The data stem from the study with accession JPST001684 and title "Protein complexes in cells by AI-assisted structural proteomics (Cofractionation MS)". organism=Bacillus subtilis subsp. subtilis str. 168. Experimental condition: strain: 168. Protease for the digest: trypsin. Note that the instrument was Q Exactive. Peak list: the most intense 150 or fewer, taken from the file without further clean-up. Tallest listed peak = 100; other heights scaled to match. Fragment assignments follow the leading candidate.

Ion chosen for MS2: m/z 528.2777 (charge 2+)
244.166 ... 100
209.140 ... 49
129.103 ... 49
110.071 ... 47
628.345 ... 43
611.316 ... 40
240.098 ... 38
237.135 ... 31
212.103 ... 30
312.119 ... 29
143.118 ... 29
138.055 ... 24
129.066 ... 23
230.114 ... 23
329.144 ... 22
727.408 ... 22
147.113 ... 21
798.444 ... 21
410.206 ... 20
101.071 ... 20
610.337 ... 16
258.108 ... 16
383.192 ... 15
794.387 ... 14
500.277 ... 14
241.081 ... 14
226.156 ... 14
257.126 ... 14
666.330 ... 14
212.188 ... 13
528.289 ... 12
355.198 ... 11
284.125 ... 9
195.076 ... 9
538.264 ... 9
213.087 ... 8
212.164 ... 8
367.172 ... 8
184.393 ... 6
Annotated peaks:
147.113	y_1
244.166	y_2
500.277	y_4
628.345	y_5
727.408	y_6
798.444	y_7
258.108	b_2
329.144	b_3
129.103	y_1-18
226.156	y_2-18
355.198	y_3-17
611.316	y_5-17
240.098	b_2-18
241.081	b_2-17
312.119	b_3-17
410.206	b_4-18
538.264	b_5-18
794.387	b_7-18
101.071	a_1
230.114	a_2
257.126	int(QQ)
Match: QEAVQQQPK - 99%
Precursor mass error: +0.1 ppm
Backbone bonds with an ion: 6 of 8
Protein's organism: Bacillus subtilis